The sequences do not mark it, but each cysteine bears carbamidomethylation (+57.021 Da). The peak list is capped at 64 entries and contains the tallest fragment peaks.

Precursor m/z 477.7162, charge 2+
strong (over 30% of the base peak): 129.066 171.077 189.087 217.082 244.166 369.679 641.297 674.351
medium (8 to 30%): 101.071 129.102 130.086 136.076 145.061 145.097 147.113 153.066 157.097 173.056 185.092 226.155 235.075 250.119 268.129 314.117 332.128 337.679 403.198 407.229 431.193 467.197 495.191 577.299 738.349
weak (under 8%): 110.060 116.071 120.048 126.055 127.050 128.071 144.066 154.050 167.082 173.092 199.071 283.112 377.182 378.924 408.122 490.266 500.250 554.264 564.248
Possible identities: {"TDPSM(ox)YPK": "very high, 99%"}
Molecular formula: C41H63N9O15S
Calculated monoisotopic mass: 953.4164 Da
Error: +1.5 ppm
Bonds covered: 6 of 7
Protein: Beta-glucuronidase (Gusb, P06760)
Order taken from the database: T1-D2
Labelled peaks: 147.11 is y1 +K, 244.17 is y2 +P, 407.23 is y3 +Y, 554.26 is y4 +M(ox), 641.30 is y5 +S, 738.35 is y6 +P, 369.68 is y6(2+), 217.08 is b2 +TD, 129.10 is y1-H2O, 130.09 is y1-NH3, 226.16 is y2-H2O, 490.27 is y4-CH4SO, 577.30 is y5-CH4SO, 674.35 is y6-CH4SO, 337.68 is y6-CH4SO(2+), 199.07 is b2-H2O, 189.09 is a2, 314.12 is PSM(ox)-H2O internal, 332.13 is PSM(ox) internal, 495.19 is PSM(ox)Y internal, 136.08 is imm Y

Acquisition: The sample was prepared from Rattus norvegicus. Sample conditions: method: nanoLC-MS/MS, data-dependent acquisition, label-free. Enzyme used for proteolysis: trypsin.